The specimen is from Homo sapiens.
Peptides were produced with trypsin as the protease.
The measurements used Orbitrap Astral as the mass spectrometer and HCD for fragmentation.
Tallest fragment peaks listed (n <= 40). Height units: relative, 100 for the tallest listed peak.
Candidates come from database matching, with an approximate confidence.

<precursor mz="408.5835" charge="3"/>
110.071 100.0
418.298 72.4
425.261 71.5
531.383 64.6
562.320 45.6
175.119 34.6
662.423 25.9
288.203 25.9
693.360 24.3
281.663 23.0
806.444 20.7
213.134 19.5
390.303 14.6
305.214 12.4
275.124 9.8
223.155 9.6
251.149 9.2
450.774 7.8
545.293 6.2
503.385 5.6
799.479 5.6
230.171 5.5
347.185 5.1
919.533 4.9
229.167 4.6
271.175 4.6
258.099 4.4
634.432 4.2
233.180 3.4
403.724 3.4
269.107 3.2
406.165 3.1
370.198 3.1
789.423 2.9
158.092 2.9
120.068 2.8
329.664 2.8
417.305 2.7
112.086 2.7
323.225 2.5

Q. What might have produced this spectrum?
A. [TMTpro]-LLMHHIR
Chance of being right: 99%

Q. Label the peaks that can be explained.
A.
  175.119 y1
  288.203 y2
  425.261 y3
  213.134 y3(2+)
  562.320 y4
  281.663 y4(2+)
  693.360 y5
  347.185 y5(2+)
  806.444 y6
  403.724 y6(2+)
  418.298 b1
  531.383 b2
  662.423 b3
  799.479 b4
  158.092 y1-NH3
  271.175 y2-NH3
  545.293 y4-NH3
  789.423 y6-NH3
  390.303 a1
  503.385 a2
  634.432 a3
  223.155 int HI-CO
  251.149 int HI
  269.107 int MH
  275.124 int HH
  406.165 int MHH
  110.071 H immonium
  112.086 R-NH3 immonium
  305.214 whole tag

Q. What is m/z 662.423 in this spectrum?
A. m/z 662.423 represents b3, namely the first 3 residues (LLM), charge 1+.

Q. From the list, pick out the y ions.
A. y1, y2, y3, y4, y5 and y6.

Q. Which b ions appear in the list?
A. b1, b2, b3 and b4.

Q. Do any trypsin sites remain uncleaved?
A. None were missed.